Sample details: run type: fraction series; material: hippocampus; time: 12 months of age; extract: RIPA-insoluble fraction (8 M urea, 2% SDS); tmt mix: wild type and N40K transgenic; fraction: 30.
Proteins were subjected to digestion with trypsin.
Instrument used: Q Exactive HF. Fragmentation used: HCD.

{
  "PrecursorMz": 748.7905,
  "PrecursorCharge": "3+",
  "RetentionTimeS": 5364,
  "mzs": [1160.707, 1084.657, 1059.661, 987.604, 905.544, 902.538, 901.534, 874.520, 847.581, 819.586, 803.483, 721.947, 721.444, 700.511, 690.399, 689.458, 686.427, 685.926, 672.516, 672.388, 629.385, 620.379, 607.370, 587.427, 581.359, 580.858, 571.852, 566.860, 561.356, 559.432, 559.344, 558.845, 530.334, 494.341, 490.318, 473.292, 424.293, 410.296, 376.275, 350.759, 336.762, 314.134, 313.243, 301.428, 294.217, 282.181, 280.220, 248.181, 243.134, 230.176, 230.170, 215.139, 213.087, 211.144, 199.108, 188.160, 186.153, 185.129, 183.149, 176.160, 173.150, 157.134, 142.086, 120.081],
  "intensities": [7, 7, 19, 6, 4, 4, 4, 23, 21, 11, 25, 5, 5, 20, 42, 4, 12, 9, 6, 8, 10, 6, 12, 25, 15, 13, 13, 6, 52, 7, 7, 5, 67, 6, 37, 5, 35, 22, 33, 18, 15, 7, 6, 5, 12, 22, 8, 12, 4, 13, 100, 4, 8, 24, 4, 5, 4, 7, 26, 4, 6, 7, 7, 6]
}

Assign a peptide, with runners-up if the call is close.
(tmt)-K(tmt)LFPDTPLALEANK(tmt) (0.99)

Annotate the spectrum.
imm F at 120.081 | int. LA-28 at 157.134 | int. PL-28 at 183.149 | int. LA at 185.129 | int. TP at 199.108 | int. PL at 211.144 | int. PD at 213.087 | int. LE-28 at 215.139 | tag ion at 230.170 | int. LE at 243.134 | int. PLA at 282.181 | b1(2+) at 294.217 | int. PDT at 314.134 | b2(2+) at 350.759 | y1 at 376.275 | b3(2+) at 424.293 | y2-17 at 473.292 | y2 at 490.318 | b5(2+) at 530.334 | a1 at 559.432 | y3 at 561.356 | b6-18(2+) at 571.852 | b6(2+) at 580.858 | b6(2+) isotope at 581.359 | b1 at 587.427 | b7-18(2+) at 620.379 | b7(2+) at 629.385 | y4-18 at 672.388 | a2 at 672.516 | b8(2+) at 685.926 | b8(2+) isotope at 686.427 | y4 at 690.399 | b2 at 700.511 | b9(2+) at 721.444 | b9(2+) isotope at 721.947 | y5 at 803.483 | a3 at 819.586 | b3 at 847.581 | y6 at 874.520 | y7 at 987.604 | b5 at 1059.661 | y8 at 1084.657 | b6 at 1160.707

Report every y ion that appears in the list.
y1, y2, y3, y4, y5, y6, y7 and y8.

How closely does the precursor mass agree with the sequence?
By calculation the m/z is 748.7905, which means an error of -0.1 ppm.

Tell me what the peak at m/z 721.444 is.
The peak at m/z 721.444 is b9(2+): the first 9 residues (KLFPDTPLA), charge 2+.

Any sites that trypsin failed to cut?
1 altogether: after K1.